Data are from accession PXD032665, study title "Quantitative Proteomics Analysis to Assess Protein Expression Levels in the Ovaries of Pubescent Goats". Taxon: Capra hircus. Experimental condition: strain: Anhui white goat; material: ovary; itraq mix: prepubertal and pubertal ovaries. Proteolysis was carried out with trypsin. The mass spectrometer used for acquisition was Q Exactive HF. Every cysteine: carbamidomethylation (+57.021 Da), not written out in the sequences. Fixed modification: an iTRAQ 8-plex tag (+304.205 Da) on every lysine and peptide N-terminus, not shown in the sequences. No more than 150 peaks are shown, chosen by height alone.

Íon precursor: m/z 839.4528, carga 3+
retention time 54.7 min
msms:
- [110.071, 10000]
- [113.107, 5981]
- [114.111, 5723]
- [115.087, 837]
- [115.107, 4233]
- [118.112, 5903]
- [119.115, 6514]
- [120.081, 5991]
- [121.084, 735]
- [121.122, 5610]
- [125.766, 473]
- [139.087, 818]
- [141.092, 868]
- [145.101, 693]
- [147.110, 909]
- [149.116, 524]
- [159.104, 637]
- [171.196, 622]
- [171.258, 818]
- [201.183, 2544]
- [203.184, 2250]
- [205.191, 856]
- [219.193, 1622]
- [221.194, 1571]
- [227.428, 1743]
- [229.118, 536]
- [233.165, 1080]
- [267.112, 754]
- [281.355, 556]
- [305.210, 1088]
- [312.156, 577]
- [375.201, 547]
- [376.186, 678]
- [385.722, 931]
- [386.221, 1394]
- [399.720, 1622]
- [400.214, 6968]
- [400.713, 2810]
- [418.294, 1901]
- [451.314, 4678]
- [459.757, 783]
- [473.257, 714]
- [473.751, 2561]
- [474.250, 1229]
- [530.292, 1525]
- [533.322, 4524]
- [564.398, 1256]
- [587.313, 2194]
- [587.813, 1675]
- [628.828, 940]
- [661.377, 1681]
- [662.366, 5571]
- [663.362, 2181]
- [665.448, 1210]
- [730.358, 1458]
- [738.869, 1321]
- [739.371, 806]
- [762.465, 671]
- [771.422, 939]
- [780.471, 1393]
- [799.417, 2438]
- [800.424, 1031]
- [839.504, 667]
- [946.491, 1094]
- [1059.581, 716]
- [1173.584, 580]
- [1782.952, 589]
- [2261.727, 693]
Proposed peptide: LN[Deamidated]EHFLNTSDFLDTIK
Probability: 0.99
Alternatives: none
PTMs: deamidation on N2; Molecular formula: C100[13C]14H178N26[15N]2O35; Theoretical neutral mass: 2515.3420 Da; Precursor mass error: -2.1 ppm; Matched intensity: 71%; Bond coverage: 12 of 15; Protein match: Isocitrate dehydrogenase [NADP] (IDH2, A0A452DQC8); Protein positions: 427-442; Protein's organism: Capra hircus; Measured neutral mass: 2515.337 Da; Order not shown by the fragments: T8-D10, F11-L12
Ions assigned: 110.071: immonium H | 113.107: reporter | 114.111: reporter | 115.107: reporter | 118.112: reporter | 119.115: reporter | 121.122: reporter | 229.118: internal LD | 305.210: whole tag | 375.201: internal FLN | 376.186: internal DFL | 400.214: b4(2+) | 400.713: b4(2+) 13C | 418.294: b1 | 451.314: y1 | 473.751: b5(2+) | 474.250: b5(2+) 13C | 530.292: b6(2+) | 533.322: b2 | 564.398: y2 | 587.313: b7(2+) | 587.813: b7(2+) 13C | 628.828: b8-18(2+) | 662.366: b3 | 665.448: y3 | 730.358: b10-17(2+) | 738.869: b10(2+) | 739.371: b10(2+) 13C | 762.465: y4-18 | 780.471: y4 | 799.417: b4 | 800.424: b4 13C | 946.491: b5 | 1059.581: b6